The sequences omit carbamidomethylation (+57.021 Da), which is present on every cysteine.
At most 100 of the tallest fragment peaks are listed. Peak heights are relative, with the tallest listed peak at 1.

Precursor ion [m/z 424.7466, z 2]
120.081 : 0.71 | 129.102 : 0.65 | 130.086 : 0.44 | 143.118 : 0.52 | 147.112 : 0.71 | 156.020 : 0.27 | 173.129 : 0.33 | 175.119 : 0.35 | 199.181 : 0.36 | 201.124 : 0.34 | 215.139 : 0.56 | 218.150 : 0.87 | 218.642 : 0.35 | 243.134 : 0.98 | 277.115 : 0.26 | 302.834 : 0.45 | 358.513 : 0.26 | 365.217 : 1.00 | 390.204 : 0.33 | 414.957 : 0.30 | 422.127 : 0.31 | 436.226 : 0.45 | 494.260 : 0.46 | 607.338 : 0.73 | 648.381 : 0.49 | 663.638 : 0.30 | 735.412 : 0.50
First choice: AGILEFAK
Estimated probability: 90%
Mods: none | Theoretical neutral mass: 847.4804 Da | Precursor neutral mass: 847.479 Da | Stretches of unproven order: A1-I3
Ion assignments: y3 = 365.217 | y2 = 218.150 | y5 = 607.338 | F immonium = 120.081 | y1 = 147.112 | y1-H2O = 129.102 | y4 = 494.260 | y1-NH3 = 130.086 | y2-NH3 = 201.124 | internal LEF = 390.204

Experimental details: Organisms in this study: Candida albicans and Proteus mirabilis HI4320. Experimental condition: strain: HI4320; medium: KBM cell culture medium; treatment: none (unconditioned medium); time: 5 h. Proteins were subjected to digestion with trypsin. Spectra were acquired on Q Exactive HF.